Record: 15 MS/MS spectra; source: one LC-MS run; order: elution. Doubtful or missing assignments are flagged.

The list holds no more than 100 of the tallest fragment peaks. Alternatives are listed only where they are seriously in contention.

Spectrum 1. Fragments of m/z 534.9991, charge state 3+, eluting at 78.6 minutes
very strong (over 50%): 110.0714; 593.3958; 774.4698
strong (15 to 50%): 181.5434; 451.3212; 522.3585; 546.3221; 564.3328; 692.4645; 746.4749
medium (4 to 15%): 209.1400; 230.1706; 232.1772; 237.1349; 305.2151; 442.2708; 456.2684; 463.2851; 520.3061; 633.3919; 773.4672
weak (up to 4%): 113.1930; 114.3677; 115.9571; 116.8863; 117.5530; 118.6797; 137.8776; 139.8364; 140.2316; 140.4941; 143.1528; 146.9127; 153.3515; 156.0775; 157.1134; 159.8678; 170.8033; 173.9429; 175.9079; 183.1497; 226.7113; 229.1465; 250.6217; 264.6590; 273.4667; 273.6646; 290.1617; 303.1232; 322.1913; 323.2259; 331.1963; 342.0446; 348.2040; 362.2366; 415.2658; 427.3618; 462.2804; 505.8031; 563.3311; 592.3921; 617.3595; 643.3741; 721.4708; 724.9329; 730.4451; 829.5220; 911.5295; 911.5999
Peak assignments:
451.3212,y1
522.3585,y2
593.3958,y3
692.4645,y4
829.5220,y5
415.2658,y5^2
362.2366,b1
463.2851,b2
564.3328,b3
774.4698,b5
911.5295,b6
456.2684,b6^2
505.8031,b7^2
546.3221,b3-18
643.3741,b4-18
746.4749,a5
209.1400,internal HV-28
237.1349,internal HV
348.2040,internal PLH
110.0714,immonium H
305.2151,cleaved tag
Best hit: (tmtpro)-GTTPLHVAAK(tmtpro)
How sure: 99%
Mass error: +0.3 ppm; Intensity explained: 78%; Protein's organism: Mus musculus

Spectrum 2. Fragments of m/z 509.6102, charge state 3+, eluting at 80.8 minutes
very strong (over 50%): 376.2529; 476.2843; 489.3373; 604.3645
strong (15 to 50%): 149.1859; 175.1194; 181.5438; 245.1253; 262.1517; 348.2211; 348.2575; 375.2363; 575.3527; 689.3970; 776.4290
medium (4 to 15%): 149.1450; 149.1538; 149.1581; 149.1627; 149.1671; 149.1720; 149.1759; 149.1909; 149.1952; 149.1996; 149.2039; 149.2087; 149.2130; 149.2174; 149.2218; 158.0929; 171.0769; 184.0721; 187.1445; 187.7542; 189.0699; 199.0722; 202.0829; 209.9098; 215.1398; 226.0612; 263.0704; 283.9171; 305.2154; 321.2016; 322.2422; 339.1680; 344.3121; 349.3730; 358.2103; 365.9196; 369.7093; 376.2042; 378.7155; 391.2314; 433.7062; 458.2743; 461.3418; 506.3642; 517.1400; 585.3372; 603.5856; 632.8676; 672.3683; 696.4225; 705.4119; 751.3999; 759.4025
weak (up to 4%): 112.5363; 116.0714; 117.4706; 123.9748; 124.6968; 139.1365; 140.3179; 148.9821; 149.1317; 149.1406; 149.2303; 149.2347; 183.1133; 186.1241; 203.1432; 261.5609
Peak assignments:
175.1194,y1
262.1517,y2
375.2363,y3
476.2843,y4
575.3527,y5
689.3970,y6
776.4290,y7
376.2529,b1
489.3373,b2
604.3645,b3
751.3999,b4
158.0929,y1-17
245.1253,y2-17
358.2103,y3-17
458.2743,y4-18
672.3683,y6-17
759.4025,y7-17
348.2575,a1
461.3418,a2
184.0721,internal SN-18
187.1445,internal TL-28
202.0829,internal SN
215.1398,internal TL
263.0704,internal DM(ox)
305.2154,cleaved tag
Best hit: (tmtpro)-AIDM(ox)SNVTLSR
How sure: 99%
Mass error: -0.5 ppm; Intensity explained: 58%; Protein's organism: Mus musculus

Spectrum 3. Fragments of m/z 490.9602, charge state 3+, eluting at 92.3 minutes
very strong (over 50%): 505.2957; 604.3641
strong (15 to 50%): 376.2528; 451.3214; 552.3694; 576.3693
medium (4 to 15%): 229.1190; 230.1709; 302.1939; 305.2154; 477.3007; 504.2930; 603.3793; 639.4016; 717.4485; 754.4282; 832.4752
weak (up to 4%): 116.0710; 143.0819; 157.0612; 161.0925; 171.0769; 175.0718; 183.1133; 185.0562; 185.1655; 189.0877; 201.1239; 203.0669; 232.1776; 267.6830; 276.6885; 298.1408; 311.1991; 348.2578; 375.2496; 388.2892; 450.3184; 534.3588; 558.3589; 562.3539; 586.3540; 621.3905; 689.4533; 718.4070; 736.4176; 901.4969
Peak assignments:
451.3214,y1
552.3694,y2
276.6885,y2^2
639.4016,y3
754.4282,y4
376.2528,b1
505.2957,b2
604.3641,b3
717.4485,b4
832.4752,b5
534.3588,y2-18
267.6830,y2-18^2
621.3905,y3-18
311.1991,y3-18^2
736.4176,y4-18
586.3540,b3-18
901.4969,b6-18
348.2578,a1
477.3007,a2
576.3693,a3
689.4533,a4
161.0925,internal ST-28
171.0769,internal ST-18
175.0718,internal DS-28
185.0562,internal DS-18
189.0877,internal ST
201.1239,internal EV-28
203.0669,internal DS
229.1190,internal EV
305.2154,cleaved tag
Best hit: (tmtpro)-AEVLDSTK(tmtpro)
How sure: 99%
Mass error: +0.1 ppm; Intensity explained: 89%; Protein's organism: Mus musculus

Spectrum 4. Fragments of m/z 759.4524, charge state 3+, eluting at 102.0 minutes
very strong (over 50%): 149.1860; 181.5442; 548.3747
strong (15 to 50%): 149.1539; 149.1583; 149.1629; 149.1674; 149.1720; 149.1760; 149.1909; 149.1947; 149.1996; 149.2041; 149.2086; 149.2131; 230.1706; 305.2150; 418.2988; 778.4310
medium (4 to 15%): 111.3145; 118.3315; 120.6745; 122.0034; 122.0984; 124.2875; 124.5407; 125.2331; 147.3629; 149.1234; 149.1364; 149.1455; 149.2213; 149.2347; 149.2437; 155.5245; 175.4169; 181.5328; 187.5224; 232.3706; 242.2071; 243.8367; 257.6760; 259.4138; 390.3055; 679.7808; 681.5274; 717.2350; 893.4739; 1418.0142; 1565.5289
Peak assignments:
548.3747,y2
418.2988,b1
778.4310,b5
390.3055,a1
305.2150,cleaved tag
Best hit: (tmtpro)-IGSTDNIK(tmtpro)YQPK(tmtpro)
How sure: 90%
Mass error: -0.2 ppm; Intensity explained: 16%; Protein's organism: Mus musculus

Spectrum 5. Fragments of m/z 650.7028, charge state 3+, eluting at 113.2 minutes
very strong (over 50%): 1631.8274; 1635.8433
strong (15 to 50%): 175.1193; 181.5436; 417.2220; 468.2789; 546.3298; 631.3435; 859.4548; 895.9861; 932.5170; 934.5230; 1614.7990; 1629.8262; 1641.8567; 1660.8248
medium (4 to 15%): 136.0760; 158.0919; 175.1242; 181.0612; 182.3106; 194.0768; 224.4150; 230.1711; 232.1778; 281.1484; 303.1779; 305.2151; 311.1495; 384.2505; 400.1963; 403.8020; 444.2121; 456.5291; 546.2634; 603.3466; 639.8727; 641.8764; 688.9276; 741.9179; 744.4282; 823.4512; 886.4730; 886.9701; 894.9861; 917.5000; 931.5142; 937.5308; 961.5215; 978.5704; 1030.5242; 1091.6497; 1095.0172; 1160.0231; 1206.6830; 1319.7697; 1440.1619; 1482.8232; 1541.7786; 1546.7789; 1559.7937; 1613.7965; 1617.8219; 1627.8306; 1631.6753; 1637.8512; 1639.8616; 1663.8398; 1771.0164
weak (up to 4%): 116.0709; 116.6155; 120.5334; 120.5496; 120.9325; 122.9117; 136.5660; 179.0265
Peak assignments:
175.1193,y1
303.1779,y2
417.2220,y3
546.2634,y4
978.5704,y5
1091.6497,y6
546.3298,y6^2
1206.6830,y7
1319.7697,y8
1482.8232,y9
741.9179,y9^2
468.2789,b1
631.3435,b2
744.4282,b3
859.4548,b4
158.0919,y1-17
400.1963,y3-17
603.3466,a2
136.0760,immonium Y
305.2151,cleaved tag
Best hit: (tmtpro)-YYLDLK(tmtpro)ENQR
How sure: 99%
Mass error: -0.1 ppm; Intensity explained: 30%

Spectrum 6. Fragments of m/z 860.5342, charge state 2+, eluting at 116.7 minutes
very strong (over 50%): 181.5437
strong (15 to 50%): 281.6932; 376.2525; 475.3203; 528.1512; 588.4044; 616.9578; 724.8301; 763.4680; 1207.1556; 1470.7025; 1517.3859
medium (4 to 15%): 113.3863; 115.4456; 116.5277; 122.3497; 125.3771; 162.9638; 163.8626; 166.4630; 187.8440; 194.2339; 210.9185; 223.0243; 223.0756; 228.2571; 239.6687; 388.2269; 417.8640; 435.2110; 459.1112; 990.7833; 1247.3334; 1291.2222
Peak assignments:
763.4680,y5
376.2525,b1
475.3203,b2
588.4044,b3
Best hit: (tmtpro)-AVLIAGQPGTGK(tmtpro)
How sure: 90%
Mass error: -0.1 ppm; Intensity explained: 17%; Protein's organism: Mus musculus

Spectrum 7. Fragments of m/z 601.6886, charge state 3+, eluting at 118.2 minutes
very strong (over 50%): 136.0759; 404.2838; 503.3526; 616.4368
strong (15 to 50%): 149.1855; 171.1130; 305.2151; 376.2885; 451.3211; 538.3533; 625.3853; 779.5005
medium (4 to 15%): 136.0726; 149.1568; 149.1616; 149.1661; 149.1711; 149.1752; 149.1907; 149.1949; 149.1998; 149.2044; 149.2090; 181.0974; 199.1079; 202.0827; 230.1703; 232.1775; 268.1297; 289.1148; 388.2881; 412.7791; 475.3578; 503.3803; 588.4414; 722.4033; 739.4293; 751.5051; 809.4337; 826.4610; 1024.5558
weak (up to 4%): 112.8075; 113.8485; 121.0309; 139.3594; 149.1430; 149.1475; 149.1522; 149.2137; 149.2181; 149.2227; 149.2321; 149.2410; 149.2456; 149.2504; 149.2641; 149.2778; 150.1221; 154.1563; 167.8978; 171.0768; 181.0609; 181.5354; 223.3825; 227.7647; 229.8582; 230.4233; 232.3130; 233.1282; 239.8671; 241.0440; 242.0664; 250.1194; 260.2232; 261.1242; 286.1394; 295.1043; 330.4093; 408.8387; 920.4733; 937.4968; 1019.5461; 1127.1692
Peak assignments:
451.3211,y1
538.3533,y2
625.3853,y3
739.4293,y4
826.4610,y5
1024.5558,y7
404.2838,b1
503.3526,b2
616.4368,b3
779.5005,b4
722.4033,y4-17
809.4337,y5-17
376.2885,a1
475.3578,a2
588.4414,a3
751.5051,a4
171.1130,internal PT-28
181.0974,internal PT-18
199.1079,internal PT
202.0827,internal SN
233.1282,internal YP-28
261.1242,internal YP
268.1297,internal PTS-18
286.1394,internal PTS
289.1148,internal SNS
136.0759,immonium Y
305.2151,cleaved tag
Best hit: (tmtpro)-VVLYPTSNSSK(tmtpro)
How sure: 99%
Mass error: +0.3 ppm; Intensity explained: 71%; Protein's organism: Mus musculus

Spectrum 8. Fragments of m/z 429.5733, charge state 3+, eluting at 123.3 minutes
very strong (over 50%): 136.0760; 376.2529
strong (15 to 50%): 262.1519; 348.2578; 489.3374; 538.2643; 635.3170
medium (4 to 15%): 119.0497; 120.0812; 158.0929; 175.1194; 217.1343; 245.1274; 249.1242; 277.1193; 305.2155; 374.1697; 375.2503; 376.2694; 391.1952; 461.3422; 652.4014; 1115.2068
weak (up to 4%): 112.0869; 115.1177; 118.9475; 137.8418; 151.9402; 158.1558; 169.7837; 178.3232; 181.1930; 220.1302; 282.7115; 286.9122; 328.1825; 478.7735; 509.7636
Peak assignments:
175.1194,y1
262.1519,y2
391.1952,y3
538.2643,y4
635.3170,y5
376.2529,b1
489.3374,b2
652.4014,b3
158.0929,y1-17
245.1274,y2-17
374.1697,y3-17
348.2578,a1
461.3422,a2
249.1242,internal FE-28
277.1193,internal FE
112.0869,immonium R-17
120.0812,immonium F
136.0760,immonium Y
305.2155,cleaved tag
Best hit: (tmtpro)-ALYPFESR
How sure: 99%
Mass error: -0.8 ppm; Intensity explained: 83%; Protein's organism: Mus musculus

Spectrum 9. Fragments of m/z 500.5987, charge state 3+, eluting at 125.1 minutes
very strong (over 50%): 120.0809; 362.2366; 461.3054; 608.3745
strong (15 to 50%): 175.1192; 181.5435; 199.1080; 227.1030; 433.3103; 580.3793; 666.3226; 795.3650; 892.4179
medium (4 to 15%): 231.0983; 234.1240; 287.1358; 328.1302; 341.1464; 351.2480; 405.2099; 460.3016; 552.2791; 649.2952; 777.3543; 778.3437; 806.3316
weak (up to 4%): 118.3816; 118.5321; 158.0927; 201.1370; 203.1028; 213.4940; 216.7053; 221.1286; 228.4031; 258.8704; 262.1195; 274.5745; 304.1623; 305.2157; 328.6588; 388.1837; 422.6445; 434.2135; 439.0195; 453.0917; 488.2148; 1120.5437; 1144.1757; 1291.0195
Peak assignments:
175.1192,y1
304.1623,y2
405.2099,y3
552.2791,y4
666.3226,y5
795.3650,y6
892.4179,y7
362.2366,b1
461.3054,b2
608.3745,b3
158.0927,y1-17
287.1358,y2-17
388.1837,y3-17
649.2952,y5-17
777.3543,y6-18
778.3437,y6-17
1120.5437,y9-18
433.3103,a2
580.3793,a3
199.1080,internal PE-28
203.1028,internal TE-28
227.1030,internal PE
231.0983,internal TE
234.1240,internal NF-28
262.1195,internal NF
341.1464,internal PEN
488.2148,internal FPEN
120.0809,immonium F
305.2157,cleaved tag
Best hit: (tmtpro)-GVFPENFTER
How sure: 99%
Mass error: +0.1 ppm; Intensity explained: 86%; Protein's organism: Mus musculus

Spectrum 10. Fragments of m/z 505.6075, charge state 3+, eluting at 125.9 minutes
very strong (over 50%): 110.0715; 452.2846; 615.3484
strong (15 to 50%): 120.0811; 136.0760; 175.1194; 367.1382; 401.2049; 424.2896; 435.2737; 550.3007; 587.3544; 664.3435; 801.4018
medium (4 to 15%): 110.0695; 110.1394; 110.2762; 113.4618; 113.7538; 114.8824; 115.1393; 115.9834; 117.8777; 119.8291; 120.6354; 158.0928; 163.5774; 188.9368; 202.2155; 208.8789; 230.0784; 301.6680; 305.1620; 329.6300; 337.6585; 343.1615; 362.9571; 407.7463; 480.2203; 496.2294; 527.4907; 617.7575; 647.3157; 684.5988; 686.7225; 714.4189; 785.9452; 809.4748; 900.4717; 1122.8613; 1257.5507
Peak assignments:
175.1194,y1
435.2737,y3
550.3007,y4
664.3435,y5
801.4018,y6
401.2049,y6^2
900.4717,y7
452.2846,b1
615.3484,b2
714.4189,b3
158.0928,y1-17
305.1620,y2-17
647.3157,y5-17
424.2896,a1
587.3544,a2
230.0784,internal ND
343.1615,internal NDI
367.1382,internal HND
480.2203,internal HNDI
110.0715,immonium H
120.0811,immonium F
136.0760,immonium Y
Best hit: (tmtpro)-FYVHNDIFR
How sure: 99%
Mass error: +0.3 ppm; Intensity explained: 71%; Protein's organism: Mus musculus

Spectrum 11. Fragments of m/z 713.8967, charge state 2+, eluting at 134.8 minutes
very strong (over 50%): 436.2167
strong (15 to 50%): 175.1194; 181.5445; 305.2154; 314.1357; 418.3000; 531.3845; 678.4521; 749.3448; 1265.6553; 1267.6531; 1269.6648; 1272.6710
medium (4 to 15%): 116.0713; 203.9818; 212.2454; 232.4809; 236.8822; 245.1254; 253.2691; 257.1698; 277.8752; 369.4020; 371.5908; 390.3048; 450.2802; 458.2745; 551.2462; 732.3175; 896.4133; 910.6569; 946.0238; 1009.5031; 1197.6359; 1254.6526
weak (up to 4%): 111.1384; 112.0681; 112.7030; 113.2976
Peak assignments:
175.1194,y1
896.4133,y8
1009.5031,y9
418.3000,b1
531.3845,b2
390.3048,a1
305.2154,cleaved tag
Best hit: (tmtpro)-LLDPDPEPAR
How sure: 70%

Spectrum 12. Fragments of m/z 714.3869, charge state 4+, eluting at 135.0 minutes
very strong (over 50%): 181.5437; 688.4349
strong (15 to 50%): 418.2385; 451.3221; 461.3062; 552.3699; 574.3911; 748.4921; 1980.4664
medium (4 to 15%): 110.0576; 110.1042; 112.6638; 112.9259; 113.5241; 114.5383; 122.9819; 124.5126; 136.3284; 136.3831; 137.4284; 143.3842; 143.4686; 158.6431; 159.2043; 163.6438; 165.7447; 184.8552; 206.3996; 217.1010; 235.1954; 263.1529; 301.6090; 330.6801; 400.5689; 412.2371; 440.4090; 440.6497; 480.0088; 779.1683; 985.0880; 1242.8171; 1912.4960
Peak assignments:
451.3221,y1
552.3699,y2
748.4921,y4
461.3062,b2
574.3911,b3
688.4349,b4
Best hit: (tmtpro)-GVLNM(ox)SLTPSQGTHTFDPVTK(tmtpro)
How sure: 90%
Mass error: -0.2 ppm; Intensity explained: 32%; Protein's organism: Mus musculus

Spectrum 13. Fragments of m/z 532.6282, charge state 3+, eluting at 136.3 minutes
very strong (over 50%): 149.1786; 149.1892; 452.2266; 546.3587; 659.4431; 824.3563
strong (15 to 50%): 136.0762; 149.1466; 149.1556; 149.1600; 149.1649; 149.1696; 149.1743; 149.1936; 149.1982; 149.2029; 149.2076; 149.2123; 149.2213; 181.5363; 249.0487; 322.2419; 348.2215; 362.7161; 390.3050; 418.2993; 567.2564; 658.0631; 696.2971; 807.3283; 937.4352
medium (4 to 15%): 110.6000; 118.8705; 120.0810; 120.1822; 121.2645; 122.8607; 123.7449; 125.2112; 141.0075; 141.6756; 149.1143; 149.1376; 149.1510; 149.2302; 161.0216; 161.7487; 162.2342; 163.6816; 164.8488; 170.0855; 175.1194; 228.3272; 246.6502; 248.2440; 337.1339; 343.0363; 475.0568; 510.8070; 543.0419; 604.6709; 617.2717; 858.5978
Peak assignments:
175.1194,y1
452.2266,y3
567.2564,y4
696.2971,y5
824.3563,y6
937.4352,y7
418.2993,b1
546.3587,b2
659.4431,b3
807.3283,y6-17
390.3050,a1
136.0762,immonium Y
Best hit: (tmtpro)-LQLLQEDYNR
How sure: 99%
Mass error: -0.7 ppm; Intensity explained: 31%; Protein's organism: Mus musculus

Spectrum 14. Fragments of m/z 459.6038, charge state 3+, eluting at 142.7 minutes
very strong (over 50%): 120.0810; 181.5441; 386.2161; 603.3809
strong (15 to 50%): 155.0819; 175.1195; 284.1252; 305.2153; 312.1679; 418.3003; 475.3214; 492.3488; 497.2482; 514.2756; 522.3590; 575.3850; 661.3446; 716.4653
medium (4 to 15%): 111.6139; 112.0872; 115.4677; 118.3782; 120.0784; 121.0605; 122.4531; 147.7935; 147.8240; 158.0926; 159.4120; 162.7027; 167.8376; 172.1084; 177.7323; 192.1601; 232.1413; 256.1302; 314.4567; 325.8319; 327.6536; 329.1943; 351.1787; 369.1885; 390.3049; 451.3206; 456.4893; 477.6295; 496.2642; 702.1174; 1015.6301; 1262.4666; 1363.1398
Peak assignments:
175.1195,y1
232.1413,y2
329.1943,y3
386.2161,y4
514.2756,y5
661.3446,y6
418.3003,b1
475.3214,b2
603.3809,b3
716.4653,b4
158.0926,y1-17
312.1679,y3-17
369.1885,y4-17
497.2482,y5-17
390.3049,a1
575.3850,a3
155.0819,internal GP
112.0872,immonium R-17
120.0810,immonium F
305.2153,cleaved tag
Best hit: (tmtpro)-LGQLFQGPGR
How sure: 99%
Mass error: -0.1 ppm; Intensity explained: 64%; Protein's organism: Mus musculus

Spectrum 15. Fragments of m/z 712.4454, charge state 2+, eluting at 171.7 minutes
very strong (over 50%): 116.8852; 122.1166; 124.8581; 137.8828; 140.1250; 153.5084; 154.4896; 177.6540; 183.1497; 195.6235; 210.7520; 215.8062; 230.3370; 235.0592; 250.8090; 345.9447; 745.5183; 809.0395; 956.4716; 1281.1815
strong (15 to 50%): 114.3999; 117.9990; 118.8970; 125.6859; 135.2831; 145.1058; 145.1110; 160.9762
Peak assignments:
745.5183,b4
Best hit: (tmtpro)-LILTPPAAPLN
How sure: 60%

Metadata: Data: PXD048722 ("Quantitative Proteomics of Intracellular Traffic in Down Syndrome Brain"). This one is from Mus musculus. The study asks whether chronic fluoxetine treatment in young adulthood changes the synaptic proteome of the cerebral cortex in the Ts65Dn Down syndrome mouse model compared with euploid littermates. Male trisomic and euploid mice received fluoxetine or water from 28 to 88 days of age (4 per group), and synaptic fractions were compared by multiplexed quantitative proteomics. The sample: strain: Ts65Dn x B6C3F1 offspring; material: cerebral cortex synaptic fraction; extract: Triton-insoluble synaptic fraction. Protein cleavage by trypsin. Data acquired on Orbitrap Fusion.